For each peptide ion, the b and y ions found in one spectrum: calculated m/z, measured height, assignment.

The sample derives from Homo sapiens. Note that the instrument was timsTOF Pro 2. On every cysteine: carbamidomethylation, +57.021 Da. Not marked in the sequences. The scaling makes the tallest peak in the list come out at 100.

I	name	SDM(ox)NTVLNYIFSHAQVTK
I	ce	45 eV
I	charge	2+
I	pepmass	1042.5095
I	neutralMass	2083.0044
m/e,RA %,assignment
546.32,52,y5+
565.19,41,b5+
664.26,65,b6+
683.38,67,y6+
770.42,78,y7+
891.39,46,b8+
917.48,100,y8+
1030.57,57,y9+
1193.63,28,y10+

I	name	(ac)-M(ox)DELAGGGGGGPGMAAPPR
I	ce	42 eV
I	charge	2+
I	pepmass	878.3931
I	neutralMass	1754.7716
m/e,RA %,assignment
305.08,40,b2+
369.22,100,y3+
434.12,43,b3+
440.26,42,y4+
511.30,30,y5+
547.21,26,b4+
618.24,47,b5+
675.27,27,b6+
699.36,57,y7+
789.31,31,b8+
853.43,32,y9+
903.35,39,b10+
960.37,31,b11+
967.48,36,y11+
1024.50,20,y12+
1081.52,27,y13+
1114.45,32,b13+
1138.54,8,y14+
1209.58,33,y15+

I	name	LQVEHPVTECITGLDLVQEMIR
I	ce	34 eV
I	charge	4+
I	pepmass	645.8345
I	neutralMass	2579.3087
m/e,RA %,assignment
341.22,44,b3+
548.29,96,y4+
597.28,18,b10++
607.32,68,b5+
676.34,100,y5+
775.41,60,y6+
803.44,53,b7+
846.92,87,b15++
888.50,41,y7+
904.49,27,b8+
1003.52,34,y8+
1193.56,39,b10+

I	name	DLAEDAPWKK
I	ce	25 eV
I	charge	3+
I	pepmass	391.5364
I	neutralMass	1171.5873
m/e,RA %,assignment
275.21,94,y2+
437.23,87,y7++
461.29,100,y3+
472.75,95,y8++
544.22,45,b5+
558.34,65,y4+
629.38,52,y5+
744.40,83,y6+
873.45,62,y7+

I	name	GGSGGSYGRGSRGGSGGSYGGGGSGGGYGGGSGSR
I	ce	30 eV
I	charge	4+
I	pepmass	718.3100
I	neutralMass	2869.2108
m/e,RA %,assignment
316.13,26,b5+
520.25,72,y6+
577.27,79,y7+
740.33,100,y8+
797.35,54,y9+
854.38,76,y10+
911.40,68,y11+
923.40,55,b11+
980.42,9,b24++
1008.93,85,b25++
1037.44,60,b26++
1147.48,88,b28++

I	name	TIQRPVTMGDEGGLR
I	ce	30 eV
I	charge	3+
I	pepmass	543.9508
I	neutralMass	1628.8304
m/e,RA %,assignment
323.66,50,y6++
402.25,36,y4+
464.26,31,b8++
499.30,75,b4+
531.29,41,y5+
550.28,15,b10++
644.33,24,y12++
646.32,45,y6+
695.42,45,b6+
703.34,23,y7+
708.36,100,y13++
764.90,41,y14++
796.47,47,b7+
834.38,47,y8+
927.51,11,b8+
935.43,37,y9+
984.53,40,b9+
1034.49,24,y10+
1099.56,27,b10+
1131.55,56,y11+

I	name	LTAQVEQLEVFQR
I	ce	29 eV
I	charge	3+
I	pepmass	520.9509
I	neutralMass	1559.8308
m/e,RA %,assignment
450.25,70,y3+
513.30,36,b5+
549.31,85,y4+
678.36,100,y5+
770.40,22,b7+
791.44,42,y6+
919.50,46,y7+

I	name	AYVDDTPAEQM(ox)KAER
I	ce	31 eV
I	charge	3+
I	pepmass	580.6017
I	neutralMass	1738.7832
m/e,RA %,assignment
235.11,50,b2+
375.20,48,y3+
449.20,77,b4+
538.26,64,y9++
588.79,58,y10++
646.30,55,y11++
703.81,85,y12++
753.35,100,y13++
778.39,39,y6+
907.43,33,y7+
1075.52,20,y9+

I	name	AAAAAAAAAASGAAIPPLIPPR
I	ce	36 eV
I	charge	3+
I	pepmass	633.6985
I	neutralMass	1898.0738
m/e,RA %,assignment
214.12,61,b3+
356.19,77,b5+
369.22,77,y3+
395.25,100,y7++
427.23,40,b6+
482.31,68,y4+
498.27,54,b7+
569.30,88,b8+
595.39,46,y5+
640.34,60,b9+
692.45,65,y6+
711.38,50,b10+
789.50,95,y7+
798.41,28,b11+
855.43,54,b12+
902.58,37,y8+
926.47,29,b13+
1101.68,44,y11+

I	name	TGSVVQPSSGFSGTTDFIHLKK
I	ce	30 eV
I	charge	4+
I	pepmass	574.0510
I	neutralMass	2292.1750
m/e,RA %,assignment
246.11,54,b3+
275.21,67,y2+
388.29,63,y3+
444.25,67,b5+
525.35,46,y4+
551.82,21,y9++
572.30,37,b6+
623.84,72,y11++
638.43,45,y5+
669.36,60,b7+
697.38,100,y12++
725.89,61,y13++
756.39,46,b8+
769.40,31,y14++
785.50,35,y6+
812.92,74,y15++
843.42,78,b9+
861.45,54,y16++
900.53,74,y7+
1001.58,56,y8+
1159.65,37,y10+

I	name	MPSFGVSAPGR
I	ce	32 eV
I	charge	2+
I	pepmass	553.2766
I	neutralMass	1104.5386
m/e,RA %,assignment
316.13,85,b3+
400.23,44,y4+
487.26,100,y5+
520.22,36,b5+
586.33,55,y6+
619.29,77,b6+
643.35,63,y7+
706.32,38,b7+
777.36,35,b8+
790.42,49,y8+
877.45,66,y9+
931.43,22,b10+
974.51,35,y10+